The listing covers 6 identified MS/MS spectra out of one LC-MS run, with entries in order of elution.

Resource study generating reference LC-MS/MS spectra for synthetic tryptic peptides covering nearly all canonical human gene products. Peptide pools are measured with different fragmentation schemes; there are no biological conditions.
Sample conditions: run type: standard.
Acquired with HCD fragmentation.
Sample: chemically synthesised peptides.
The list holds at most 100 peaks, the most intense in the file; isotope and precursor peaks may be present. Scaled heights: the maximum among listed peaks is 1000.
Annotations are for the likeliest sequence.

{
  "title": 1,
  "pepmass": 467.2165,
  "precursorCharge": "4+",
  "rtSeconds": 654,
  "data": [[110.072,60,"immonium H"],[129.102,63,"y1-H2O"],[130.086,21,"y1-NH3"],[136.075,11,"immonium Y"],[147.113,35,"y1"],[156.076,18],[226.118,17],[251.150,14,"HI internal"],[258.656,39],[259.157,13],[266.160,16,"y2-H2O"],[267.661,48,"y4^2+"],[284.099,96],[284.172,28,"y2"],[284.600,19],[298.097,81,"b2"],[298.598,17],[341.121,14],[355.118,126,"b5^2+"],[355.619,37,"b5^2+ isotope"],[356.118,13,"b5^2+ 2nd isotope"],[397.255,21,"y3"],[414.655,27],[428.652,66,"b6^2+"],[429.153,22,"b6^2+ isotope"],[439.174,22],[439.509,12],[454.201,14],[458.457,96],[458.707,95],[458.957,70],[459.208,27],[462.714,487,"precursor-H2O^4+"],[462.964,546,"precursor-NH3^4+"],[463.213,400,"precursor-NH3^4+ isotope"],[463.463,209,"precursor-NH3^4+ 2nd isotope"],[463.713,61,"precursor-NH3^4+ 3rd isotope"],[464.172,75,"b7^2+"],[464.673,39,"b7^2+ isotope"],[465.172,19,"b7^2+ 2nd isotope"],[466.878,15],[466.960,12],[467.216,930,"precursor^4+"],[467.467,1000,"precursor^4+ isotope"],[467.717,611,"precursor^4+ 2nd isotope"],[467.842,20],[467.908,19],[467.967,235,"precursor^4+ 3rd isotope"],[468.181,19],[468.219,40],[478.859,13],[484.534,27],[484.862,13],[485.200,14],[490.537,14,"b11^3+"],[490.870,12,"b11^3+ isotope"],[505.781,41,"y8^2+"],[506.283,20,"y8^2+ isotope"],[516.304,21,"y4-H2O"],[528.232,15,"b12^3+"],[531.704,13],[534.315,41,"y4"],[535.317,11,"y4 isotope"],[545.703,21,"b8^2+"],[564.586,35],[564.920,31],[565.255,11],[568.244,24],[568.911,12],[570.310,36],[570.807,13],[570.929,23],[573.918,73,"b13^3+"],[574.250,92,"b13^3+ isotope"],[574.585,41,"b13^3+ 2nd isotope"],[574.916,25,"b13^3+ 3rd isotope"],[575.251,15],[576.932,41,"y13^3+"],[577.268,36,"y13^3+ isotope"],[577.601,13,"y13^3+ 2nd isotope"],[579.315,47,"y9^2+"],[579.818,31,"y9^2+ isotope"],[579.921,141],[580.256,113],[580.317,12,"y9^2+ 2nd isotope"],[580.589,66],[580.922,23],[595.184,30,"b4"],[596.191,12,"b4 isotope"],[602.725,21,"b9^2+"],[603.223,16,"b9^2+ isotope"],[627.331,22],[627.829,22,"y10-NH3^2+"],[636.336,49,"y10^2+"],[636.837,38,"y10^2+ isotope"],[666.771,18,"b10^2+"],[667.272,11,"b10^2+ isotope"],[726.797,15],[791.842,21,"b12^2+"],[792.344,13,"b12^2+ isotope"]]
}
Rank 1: HC[Carbamidomethyl]C[Carbamidomethyl]HNFAYNKHIHK
Confidence: almost certain, 99%
Competing matches: none in contention
Matched intensity: 82%
Measured neutral mass: 1864.837 Da

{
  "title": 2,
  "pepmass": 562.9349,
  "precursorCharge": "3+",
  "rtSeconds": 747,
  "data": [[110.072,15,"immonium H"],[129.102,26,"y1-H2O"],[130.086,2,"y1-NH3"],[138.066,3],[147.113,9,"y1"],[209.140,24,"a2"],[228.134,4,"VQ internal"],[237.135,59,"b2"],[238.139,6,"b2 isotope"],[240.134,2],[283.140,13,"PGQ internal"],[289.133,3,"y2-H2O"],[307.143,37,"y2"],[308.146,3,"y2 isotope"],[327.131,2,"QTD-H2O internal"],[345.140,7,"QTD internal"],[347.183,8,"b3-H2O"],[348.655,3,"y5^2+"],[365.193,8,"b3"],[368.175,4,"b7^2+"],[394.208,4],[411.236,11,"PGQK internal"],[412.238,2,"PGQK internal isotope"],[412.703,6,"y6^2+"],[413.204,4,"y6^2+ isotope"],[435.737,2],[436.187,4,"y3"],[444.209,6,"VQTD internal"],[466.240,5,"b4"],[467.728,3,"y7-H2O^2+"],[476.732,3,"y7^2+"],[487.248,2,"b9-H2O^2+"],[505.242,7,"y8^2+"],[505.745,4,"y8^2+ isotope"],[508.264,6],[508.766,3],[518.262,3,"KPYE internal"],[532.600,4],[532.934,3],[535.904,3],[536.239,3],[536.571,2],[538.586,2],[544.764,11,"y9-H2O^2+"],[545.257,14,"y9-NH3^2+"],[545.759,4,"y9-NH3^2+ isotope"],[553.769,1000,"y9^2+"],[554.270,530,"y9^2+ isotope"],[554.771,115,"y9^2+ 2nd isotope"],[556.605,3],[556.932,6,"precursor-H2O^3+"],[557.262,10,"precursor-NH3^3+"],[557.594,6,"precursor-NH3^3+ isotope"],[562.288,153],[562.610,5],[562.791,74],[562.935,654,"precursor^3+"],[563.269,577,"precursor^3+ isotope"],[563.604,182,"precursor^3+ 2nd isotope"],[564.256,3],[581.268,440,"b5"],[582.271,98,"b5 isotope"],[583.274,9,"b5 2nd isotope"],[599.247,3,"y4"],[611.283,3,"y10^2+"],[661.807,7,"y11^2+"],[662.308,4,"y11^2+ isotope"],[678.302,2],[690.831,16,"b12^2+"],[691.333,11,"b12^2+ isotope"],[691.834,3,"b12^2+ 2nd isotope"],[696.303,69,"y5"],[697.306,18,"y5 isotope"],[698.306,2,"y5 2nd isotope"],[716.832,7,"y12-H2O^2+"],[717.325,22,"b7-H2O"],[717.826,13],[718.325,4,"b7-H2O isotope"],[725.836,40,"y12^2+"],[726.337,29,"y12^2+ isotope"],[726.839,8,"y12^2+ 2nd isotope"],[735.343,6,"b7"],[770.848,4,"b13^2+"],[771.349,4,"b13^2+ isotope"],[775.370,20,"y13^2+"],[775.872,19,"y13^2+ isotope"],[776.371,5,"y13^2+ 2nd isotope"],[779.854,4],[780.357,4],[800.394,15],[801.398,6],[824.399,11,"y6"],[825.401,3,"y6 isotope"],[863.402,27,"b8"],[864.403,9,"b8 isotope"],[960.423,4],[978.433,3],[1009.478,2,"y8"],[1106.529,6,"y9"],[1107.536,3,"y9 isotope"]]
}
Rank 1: HVQTDPGQKPYEC[Carbamidomethyl]K
Confidence: highly likely, 90%
Competing matches: none in contention
Matched intensity: 93%
Measured neutral mass: 1685.783 Da

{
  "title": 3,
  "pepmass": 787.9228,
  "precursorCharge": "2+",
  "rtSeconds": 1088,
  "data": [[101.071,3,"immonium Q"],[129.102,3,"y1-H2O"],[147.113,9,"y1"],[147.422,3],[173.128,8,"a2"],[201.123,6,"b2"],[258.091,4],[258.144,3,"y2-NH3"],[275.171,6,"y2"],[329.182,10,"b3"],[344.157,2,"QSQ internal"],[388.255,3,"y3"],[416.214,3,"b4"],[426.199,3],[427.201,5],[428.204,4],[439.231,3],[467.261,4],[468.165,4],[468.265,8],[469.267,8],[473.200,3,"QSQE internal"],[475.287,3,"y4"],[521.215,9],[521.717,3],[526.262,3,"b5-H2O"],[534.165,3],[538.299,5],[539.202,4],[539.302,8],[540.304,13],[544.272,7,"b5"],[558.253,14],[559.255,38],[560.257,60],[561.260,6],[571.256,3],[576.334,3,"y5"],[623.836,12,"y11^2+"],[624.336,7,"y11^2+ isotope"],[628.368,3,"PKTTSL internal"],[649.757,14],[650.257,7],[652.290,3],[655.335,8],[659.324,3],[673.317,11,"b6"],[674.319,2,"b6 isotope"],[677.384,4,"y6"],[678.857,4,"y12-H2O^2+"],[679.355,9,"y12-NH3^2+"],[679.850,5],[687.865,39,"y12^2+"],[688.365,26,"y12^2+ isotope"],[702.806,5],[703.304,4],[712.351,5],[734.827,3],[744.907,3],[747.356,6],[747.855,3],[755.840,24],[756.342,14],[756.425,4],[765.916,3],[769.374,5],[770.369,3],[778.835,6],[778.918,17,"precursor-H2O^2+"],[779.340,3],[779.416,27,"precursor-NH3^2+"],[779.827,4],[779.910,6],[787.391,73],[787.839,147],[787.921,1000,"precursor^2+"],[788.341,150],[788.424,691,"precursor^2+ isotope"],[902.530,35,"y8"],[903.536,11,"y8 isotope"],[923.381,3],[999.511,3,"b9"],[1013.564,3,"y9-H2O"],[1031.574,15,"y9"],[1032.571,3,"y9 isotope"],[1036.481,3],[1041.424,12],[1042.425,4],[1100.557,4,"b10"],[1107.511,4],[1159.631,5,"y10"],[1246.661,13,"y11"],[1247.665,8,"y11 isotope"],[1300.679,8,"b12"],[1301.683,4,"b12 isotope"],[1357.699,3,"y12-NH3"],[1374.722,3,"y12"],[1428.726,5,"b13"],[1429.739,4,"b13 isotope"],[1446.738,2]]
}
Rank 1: SIQSQEPKTTSLQK
Confidence: almost certain, 99%
Competing matches: none in contention
Matched intensity: 73%
Measured neutral mass: 1573.831 Da

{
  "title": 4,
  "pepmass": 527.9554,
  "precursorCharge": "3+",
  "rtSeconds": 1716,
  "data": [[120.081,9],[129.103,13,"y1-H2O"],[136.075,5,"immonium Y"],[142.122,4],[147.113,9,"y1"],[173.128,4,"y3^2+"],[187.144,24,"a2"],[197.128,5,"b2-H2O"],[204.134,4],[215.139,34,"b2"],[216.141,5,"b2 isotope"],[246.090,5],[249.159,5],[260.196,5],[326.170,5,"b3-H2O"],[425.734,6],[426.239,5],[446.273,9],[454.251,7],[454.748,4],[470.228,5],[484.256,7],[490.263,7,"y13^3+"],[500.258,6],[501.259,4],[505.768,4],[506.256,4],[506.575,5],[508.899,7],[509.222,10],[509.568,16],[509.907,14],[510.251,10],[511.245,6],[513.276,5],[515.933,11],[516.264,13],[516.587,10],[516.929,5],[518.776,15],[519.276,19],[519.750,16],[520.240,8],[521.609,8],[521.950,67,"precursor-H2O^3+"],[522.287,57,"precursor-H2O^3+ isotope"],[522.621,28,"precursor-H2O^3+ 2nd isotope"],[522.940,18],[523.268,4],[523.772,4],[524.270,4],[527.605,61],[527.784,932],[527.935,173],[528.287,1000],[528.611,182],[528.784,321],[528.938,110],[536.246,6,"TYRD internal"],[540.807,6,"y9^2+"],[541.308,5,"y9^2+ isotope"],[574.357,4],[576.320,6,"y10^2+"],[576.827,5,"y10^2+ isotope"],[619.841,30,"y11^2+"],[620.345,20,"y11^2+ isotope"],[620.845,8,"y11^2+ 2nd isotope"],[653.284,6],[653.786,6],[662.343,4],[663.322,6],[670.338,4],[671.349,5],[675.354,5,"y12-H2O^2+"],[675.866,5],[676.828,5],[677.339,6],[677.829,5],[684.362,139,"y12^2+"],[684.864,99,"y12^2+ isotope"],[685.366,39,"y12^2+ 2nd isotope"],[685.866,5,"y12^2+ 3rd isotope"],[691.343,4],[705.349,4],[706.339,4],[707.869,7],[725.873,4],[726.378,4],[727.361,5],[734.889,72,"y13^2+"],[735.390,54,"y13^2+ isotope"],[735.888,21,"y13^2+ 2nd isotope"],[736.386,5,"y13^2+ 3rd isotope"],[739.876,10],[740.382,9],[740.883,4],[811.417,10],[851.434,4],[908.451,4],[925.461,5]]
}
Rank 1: LTESASTYRDIVVK
Confidence: almost certain, 99%
Competing matches: none in contention
Matched intensity: 20%
Measured neutral mass: 1580.844 Da

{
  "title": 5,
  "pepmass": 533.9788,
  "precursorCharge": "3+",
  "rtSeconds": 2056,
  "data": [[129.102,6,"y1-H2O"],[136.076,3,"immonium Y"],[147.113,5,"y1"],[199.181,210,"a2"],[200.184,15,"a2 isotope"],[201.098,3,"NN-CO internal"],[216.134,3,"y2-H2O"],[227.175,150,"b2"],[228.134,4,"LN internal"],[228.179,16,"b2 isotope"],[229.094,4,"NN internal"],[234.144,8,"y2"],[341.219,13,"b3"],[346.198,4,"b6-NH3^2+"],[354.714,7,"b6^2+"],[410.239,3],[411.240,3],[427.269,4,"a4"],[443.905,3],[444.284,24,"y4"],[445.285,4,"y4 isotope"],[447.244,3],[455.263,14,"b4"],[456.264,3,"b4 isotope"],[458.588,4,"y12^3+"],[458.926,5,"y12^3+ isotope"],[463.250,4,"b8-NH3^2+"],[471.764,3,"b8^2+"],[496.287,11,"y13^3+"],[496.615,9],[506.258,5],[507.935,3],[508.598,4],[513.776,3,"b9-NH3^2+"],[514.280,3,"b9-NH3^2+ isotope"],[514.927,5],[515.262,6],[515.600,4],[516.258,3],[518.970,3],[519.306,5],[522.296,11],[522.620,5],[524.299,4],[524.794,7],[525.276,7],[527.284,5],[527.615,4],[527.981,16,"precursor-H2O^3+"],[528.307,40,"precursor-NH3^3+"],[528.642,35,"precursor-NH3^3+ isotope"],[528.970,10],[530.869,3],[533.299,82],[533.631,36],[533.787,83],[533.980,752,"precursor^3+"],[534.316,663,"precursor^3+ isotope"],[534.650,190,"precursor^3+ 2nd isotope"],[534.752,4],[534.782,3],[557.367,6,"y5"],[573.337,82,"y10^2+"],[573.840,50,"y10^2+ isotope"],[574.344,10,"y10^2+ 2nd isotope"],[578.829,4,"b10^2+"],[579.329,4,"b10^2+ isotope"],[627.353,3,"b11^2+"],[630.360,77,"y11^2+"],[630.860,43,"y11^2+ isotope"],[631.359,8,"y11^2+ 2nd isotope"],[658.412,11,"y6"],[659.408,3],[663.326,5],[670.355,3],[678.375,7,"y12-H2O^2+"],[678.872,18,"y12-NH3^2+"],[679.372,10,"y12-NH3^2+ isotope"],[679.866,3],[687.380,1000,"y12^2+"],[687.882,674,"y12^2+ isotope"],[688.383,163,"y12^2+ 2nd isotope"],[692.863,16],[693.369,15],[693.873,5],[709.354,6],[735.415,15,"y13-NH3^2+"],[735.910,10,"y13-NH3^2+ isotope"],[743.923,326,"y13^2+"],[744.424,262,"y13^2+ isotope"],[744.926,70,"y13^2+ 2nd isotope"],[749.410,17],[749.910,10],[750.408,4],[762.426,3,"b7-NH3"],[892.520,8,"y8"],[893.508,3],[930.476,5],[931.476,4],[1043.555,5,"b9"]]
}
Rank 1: ILNNPRAYTLPISK
Confidence: highly likely, 90%
Competing matches: none in contention
Matched intensity: 92%
Measured neutral mass: 1598.915 Da

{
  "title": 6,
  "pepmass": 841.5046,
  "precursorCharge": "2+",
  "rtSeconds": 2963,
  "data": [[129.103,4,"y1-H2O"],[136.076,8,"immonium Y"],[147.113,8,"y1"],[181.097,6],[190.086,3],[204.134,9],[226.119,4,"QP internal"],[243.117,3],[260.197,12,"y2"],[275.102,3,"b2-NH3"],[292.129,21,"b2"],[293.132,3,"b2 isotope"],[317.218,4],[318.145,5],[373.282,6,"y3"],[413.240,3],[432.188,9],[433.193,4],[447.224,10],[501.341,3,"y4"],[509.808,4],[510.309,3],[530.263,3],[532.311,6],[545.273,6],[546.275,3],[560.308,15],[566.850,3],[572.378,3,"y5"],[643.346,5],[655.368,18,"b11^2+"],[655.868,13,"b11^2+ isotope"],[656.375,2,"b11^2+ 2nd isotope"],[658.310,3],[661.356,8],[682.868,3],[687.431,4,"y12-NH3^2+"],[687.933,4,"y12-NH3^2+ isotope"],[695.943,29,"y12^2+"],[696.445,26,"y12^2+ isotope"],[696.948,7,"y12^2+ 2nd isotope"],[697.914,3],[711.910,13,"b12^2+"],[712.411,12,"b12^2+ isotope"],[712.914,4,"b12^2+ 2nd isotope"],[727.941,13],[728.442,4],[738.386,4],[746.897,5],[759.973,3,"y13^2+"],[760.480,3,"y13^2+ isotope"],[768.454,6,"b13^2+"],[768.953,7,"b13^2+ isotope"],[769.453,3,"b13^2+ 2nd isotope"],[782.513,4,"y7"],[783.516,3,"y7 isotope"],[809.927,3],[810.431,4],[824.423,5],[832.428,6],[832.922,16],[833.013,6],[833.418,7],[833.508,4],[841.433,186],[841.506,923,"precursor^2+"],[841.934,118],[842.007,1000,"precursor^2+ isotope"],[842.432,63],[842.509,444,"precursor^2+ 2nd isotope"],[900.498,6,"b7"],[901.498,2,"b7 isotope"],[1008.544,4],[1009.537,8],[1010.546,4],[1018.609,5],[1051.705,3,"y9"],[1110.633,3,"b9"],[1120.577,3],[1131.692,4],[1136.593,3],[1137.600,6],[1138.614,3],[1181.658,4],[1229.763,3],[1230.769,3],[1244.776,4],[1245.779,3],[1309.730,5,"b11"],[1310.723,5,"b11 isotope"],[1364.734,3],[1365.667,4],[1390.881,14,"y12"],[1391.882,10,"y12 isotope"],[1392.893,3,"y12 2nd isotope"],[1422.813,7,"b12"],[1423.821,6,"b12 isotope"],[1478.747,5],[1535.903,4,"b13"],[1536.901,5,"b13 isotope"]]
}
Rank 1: YQPLERLPLAQILK
Confidence: almost certain, 99%
Competing matches: none in contention
Matched intensity: 81%
Measured neutral mass: 1680.995 Da